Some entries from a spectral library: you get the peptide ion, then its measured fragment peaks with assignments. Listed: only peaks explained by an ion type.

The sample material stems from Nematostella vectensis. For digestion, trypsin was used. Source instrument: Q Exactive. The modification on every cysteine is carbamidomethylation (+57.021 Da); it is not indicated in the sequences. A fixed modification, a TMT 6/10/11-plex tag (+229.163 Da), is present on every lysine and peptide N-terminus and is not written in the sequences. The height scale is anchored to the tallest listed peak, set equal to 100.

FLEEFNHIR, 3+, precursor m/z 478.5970
102.055[51%] = E immonium, 110.071[46%] = H immonium, 112.087[3%] = R-NH3 immonium, 120.081[100%] = F immonium
158.092[4%] = y1-NH3, 175.119[32%] = y1, 223.154[5%] = int HI-CO, 224.113[2%] = int NH-CO
230.169[21%] = intact tag, 251.149[5%] = int HI, 252.108[7%] = int NH, 288.202[19%] = y2
349.242[9%] = a1, 365.192[2%] = int NHI, 377.237[36%] = b1, 399.176[3%] = int FNH
408.234[3%] = y3-NH3, 425.261[30%] = y3, 462.326[6%] = a2, 490.321[35%] = b2
522.276[11%] = y4-NH3, 539.303[24%] = y4, 591.370[5%] = a3, 619.363[34%] = b3
669.343[11%] = y5-NH3, 686.370[10%] = y5, 720.410[7%] = a4, 748.405[25%] = b4
797.402[4%] = y6-H2O, 798.390[3%] = y6-NH3, 815.408[5%] = y6, 867.478[2%] = a5
895.474[4%] = b5, 944.456[2%] = y7, 1009.510[3%] = b6
Posterior probability: 99%

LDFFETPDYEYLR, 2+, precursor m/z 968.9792
102.055[6%] = E immonium, 112.087[6%] = R-NH3 immonium, 120.081[13%] = F immonium, 136.075[42%] = Y immonium
158.092[11%] = y1-NH3, 175.118[79%] = y1, 213.086[16%] = int PD, 230.169[100%] = intact tag
271.176[10%] = y2-NH3, 288.202[8%] = y2, 293.112[12%] = int YE, 315.258[24%] = a1
343.253[25%] = b1, 376.149[8%] = int PDY, 434.238[6%] = y3-NH3, 451.265[22%] = y3
458.280[86%] = b2, 505.191[8%] = int PDYE, 577.353[9%] = a3, 605.348[22%] = b3
724.420[9%] = a4, 743.369[67%] = y5, 752.415[15%] = b4, 853.462[7%] = a5
881.458[26%] = b5, 954.510[5%] = a6, 955.441[10%] = y7, 964.497[5%] = b6-H2O
982.505[24%] = b6, 1056.496[11%] = y8, 1185.540[7%] = y9, 1194.583[15%] = b8
1332.609[6%] = y10, 1479.671[11%] = y11, 1486.689[5%] = b10, 1594.699[4%] = y12
Posterior probability: 99%

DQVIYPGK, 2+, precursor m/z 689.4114
136.075[3%] = Y immonium, 200.139[1%] = int QV-CO, 228.133[2%] = int QV, 230.169[42%] = intact tag
341.217[1%] = int QVI, 345.195[35%] = b1, 376.274[16%] = y1, 433.295[7%] = y2
445.259[10%] = a2, 473.254[43%] = b2, 512.338[1%] = y3-H2O, 530.348[100%] = y3
544.327[22%] = a3, 572.321[55%] = b3, 657.410[7%] = a4, 675.400[1%] = y4-H2O
685.405[50%] = b4, 693.410[43%] = y4, 806.494[18%] = y5, 820.472[8%] = a5
848.467[35%] = b5, 905.561[6%] = y6, 1002.543[1%] = b7, 1016.594[2%] = y7-NH3
1033.619[5%] = y7
Posterior probability: 99%